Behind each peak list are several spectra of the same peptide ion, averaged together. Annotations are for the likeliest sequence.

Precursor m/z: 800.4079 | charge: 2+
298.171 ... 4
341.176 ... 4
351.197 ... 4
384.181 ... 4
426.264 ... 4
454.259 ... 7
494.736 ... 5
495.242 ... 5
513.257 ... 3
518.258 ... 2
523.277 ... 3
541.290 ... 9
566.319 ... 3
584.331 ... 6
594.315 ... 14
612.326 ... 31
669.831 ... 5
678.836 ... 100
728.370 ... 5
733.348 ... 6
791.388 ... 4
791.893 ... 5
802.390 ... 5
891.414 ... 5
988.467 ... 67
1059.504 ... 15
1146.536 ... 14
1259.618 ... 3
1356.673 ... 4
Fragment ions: y5 518.26; y7 733.35; y9 891.41; y10 988.47; y10^2 494.74; y11 1059.50; y12 1146.54; y13 1259.62; y14 1356.67; y14^2 678.84; y15^2 728.37; b4 341.18; b5 454.26; b6 541.29; b7 612.33; y14-H2O^2 669.83; b6-H2O 523.28; b7-H2O 594.32; a5 426.26; a7 584.33; p-H2O^2 791.39; internal-PLS 298.17; y10^2 M+1 495.24; p-H2O^2 M+1 791.89
Possible identities:
- SGVPLSAPGTSQQGSAR | 0.99
Share of listed intensity explained: 94% | Cleavages seen: 9 of 16 | Residues whose order the peaks leave open: S1-G2, G9-T10, S11-Q12, Q13-R17

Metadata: Sample: Zea mays. The method of fragmentation was CID.